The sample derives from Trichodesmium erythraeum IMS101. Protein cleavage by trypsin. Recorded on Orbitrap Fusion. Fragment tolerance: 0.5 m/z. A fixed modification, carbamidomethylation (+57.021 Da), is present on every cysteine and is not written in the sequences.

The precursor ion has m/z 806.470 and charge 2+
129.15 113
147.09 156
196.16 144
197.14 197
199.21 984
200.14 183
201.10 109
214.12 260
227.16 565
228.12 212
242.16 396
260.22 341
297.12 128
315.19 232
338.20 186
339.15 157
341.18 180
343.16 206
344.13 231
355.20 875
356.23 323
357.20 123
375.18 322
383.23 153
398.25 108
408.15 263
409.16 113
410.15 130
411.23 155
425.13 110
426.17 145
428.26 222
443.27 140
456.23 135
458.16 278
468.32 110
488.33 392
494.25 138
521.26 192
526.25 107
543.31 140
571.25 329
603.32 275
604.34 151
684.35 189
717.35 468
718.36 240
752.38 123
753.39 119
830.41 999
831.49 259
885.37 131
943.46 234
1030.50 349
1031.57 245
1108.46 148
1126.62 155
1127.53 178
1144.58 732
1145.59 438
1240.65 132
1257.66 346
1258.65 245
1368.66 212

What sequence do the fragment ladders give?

The neutral mass calculated from the precursor m/z 806.470 and charge 2+ is 1610.925 Da.

From a start of water plus a proton (19.018), the y ions read from the C-terminal end:
y1 147.09: +128.07 = K/Q
y2 260.22: +113.13 = L/I
y3 375.18: +114.96 = D
y4 488.33: +113.15 = L/I
y5 603.32: +114.99 = D
y6 717.35: +114.03 = N
y7 830.41: +113.06 = L/I
y8 943.46: +113.05 = L/I
y9 1030.50: +87.04 = S
y10 1144.58: +114.08 = N
y11 1257.66: +113.08 = L/I
From the final y ion to the full peptide (MH+): 354.27 = a gap, not read here

Start at 1.007 (a proton) and follow the b series from the N-terminus:
b2 227.16: +226.15 = possibly E + P, or L/I + L/I (order not shown)
b3 355.20: +128.04 = K/Q
b4 468.32: +113.12 = L/I

Combined: [gap 226.15](K/Q)LNSLLNDLDL(K/Q). These steps give only the mass of each gap. Any L could be I.

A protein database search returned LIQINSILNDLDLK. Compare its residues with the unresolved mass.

LI accounts for the 226.15 gap (calc. 226.168).
Its calculated mass is 1610.924 Da, and the precursor gives 1610.925.

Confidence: 99%
Explained peaks:
147.09 y1
260.22 y2
375.18 y3
488.33 y4
603.32 y5
717.35 y6
830.41 y7
943.46 y8
1030.50 y9
1144.58 y10
1257.66 y11
227.16 b2
355.20 b3
468.32 b4
129.15 y1-H2O
242.16 y2-H2O
1126.62 y10-H2O
1127.53 y10-NH3
1240.65 y11-NH3
1368.66 y12-NH3
338.20 b3-NH3
199.21 a2
718.36 y6 iso1
831.49 y7 iso1
1031.57 y9 iso1
1145.59 y10 iso1
1258.65 y11 iso1